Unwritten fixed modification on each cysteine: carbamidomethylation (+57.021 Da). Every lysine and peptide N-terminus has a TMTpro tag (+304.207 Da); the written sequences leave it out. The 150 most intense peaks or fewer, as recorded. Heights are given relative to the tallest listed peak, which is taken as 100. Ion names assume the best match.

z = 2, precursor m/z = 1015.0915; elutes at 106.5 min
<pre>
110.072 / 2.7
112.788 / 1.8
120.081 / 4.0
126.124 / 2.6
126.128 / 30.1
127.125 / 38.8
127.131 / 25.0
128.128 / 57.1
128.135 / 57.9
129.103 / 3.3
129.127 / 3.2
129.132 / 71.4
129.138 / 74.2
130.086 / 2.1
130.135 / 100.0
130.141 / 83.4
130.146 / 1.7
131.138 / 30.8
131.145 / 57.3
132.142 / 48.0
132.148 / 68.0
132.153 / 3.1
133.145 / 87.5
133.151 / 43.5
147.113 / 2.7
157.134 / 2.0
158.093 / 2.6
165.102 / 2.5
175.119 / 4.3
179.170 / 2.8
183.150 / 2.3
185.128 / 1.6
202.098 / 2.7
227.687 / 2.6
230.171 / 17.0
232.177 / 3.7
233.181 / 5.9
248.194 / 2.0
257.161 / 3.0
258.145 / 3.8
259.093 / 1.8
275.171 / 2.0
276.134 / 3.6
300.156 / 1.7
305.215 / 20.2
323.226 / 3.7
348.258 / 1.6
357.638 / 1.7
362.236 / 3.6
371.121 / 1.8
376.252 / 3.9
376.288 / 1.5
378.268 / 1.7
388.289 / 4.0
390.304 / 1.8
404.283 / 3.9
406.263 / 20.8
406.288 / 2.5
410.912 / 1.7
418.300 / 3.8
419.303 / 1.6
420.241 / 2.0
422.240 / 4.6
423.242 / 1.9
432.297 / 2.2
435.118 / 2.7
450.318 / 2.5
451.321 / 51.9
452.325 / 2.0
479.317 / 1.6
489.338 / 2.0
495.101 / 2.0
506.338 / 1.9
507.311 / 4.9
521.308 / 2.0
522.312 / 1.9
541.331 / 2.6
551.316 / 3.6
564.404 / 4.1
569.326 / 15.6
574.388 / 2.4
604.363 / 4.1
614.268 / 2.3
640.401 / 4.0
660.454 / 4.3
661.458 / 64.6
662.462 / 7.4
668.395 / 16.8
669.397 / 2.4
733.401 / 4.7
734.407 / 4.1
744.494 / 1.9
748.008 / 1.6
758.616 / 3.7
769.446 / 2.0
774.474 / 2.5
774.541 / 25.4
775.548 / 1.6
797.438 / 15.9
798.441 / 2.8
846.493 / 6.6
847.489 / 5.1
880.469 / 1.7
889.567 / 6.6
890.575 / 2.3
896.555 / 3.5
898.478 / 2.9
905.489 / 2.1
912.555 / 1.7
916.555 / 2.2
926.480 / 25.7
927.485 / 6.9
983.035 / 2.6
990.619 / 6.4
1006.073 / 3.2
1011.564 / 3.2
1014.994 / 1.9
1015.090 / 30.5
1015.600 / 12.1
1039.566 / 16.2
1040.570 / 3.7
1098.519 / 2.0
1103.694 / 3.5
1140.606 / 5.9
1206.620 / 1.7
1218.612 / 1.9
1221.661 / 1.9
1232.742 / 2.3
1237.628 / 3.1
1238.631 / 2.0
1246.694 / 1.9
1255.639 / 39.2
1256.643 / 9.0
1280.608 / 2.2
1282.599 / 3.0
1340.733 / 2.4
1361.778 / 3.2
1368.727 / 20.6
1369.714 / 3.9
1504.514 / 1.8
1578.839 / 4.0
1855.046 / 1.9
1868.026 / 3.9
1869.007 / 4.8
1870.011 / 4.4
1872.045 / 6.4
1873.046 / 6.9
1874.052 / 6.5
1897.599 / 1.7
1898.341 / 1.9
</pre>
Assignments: y1 (451.32), y2 (564.40), y3 (661.46), y4 (774.54), y5 (889.57), y6 (990.62), y7 (1103.69), y8 (1232.74), y9 (1361.78), b1 (406.26), b2 (569.33), b3 (668.40), b4 (797.44), b5 (926.48), b6 (1039.57), b7 (1140.61), b8 (1255.64), b9 (1368.73), b2-H2O (551.32), b8-H2O (1237.63), a1 (378.27), a2 (541.33), a3 (640.40), a4 (769.45), a6 (1011.56), a9 (1340.73), prec(2+) (1015.09), internal-EE (259.09), intact tag (305.22), reporter ion (126.12), reporter ion (126.13), reporter ion (127.13), reporter ion (127.13), reporter ion (128.13), reporter ion (128.14), reporter ion (129.13), reporter ion (129.13), reporter ion (129.14), reporter ion (130.14), reporter ion (130.14), reporter ion (130.15), reporter ion (131.14), reporter ion (131.15), reporter ion (132.14), reporter ion (132.15), reporter ion (132.15), reporter ion (133.15), reporter ion (133.15), y1+i (452.33), y3+i (662.46), b3+i (669.40), y4+i (775.55), b4+i (798.44), y5+i (890.58), b5+i (927.49), prec(2+)+i (1015.60), b6+i (1040.57), b8-H2O+i (1238.63), b8+i (1256.64)
Putative peptide: TYVEEITDLPIK (prob. 99%)
Molecular formula: C81[13C]14H155N15[15N]4O28 | Monoisotopic mass: 2028.1640 Da | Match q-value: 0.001 | Source protein: 26S proteasome non-ATPase regulatory subunit 12 (PSMD12, O00232) | Protein positions: 110-121 | Specificity: one end was not made by the enzyme

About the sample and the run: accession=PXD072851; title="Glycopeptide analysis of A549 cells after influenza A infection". Sample details: organism: Homo sapiens; influenza A virus; strain: A549; material: cells; fraction: F14. Proteolysis was carried out with trypsin. Ions fragmented via HCD.